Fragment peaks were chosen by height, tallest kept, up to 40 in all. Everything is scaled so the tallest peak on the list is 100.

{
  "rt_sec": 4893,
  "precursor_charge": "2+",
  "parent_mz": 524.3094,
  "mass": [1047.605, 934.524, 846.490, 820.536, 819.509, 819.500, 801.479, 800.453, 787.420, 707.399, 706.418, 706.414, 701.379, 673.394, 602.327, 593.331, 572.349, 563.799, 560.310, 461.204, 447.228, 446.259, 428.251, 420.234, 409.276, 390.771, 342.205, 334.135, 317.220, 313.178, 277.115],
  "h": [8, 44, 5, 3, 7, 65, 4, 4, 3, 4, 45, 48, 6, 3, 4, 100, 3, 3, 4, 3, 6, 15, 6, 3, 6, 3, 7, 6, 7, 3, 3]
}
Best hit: LDLIFEGLK
Estimated confidence: low
Also possible: LDLLFEGLK [low]
These differ only by I and L, which have the same mass.
Fragment ions (top candidate):
  317.220 y3
  342.205 b3
  428.251 y4-H2O
  446.259 y4
  447.228 internal IFEG
  593.331 y5
  706.414 y6
  801.479 y7-H2O
  819.500 y7
  934.524 y8
  1047.605 prec

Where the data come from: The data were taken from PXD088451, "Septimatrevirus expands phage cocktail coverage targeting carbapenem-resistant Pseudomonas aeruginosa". Cleavage enzyme: trypsin. Measured on timsTOF HT.